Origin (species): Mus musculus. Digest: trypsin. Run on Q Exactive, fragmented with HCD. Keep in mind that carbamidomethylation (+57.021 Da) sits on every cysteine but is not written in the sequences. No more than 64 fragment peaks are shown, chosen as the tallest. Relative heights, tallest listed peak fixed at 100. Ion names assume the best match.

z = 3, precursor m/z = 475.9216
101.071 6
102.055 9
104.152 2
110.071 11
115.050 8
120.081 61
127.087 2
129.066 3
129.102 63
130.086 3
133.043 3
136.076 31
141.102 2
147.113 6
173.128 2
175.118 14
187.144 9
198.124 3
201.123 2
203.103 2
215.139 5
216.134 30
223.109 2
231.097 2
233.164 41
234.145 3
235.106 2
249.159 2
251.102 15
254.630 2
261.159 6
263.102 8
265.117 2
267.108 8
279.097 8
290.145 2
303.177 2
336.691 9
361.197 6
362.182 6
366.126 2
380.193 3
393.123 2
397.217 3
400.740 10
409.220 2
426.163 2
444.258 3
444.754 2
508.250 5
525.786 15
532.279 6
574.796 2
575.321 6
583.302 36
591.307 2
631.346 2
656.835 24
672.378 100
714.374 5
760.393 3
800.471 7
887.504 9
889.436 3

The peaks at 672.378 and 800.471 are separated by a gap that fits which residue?
The two peaks differ by 128.093; this matches lysine (K), residue mass 128.095.

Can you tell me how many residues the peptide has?
The peptide has 11 residues.

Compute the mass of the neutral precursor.
M = (m/z − 1.00728) × 3 = 1424.743 Da.

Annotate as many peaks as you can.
{"y1": 175.118, "y4": 575.321, "y5": 672.378, "y5(2+)": 336.691, "y6": 800.471, "y6(2+)": 400.740, "y7": 887.504, "y7(2+)": 444.258, "y8(2+)": 525.786, "y9(2+)": 583.302, "y10(2+)": 656.835, "b2": 261.159, "a2": 233.164, "internal-SK-H2O": 198.124, "internal-SK": 216.134, "internal-YS-CO": 223.109, "internal-FD-CO": 235.106, "internal-YS": 251.102, "internal-FD": 263.102, "internal-DY": 279.097, "internal-DYS": 366.126, "internal-FDY": 426.163, "imm. F": 120.081, "imm. Y": 136.076}

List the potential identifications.
LFDYSKPSAK[GG]R
Confidence in the match: firm, 99%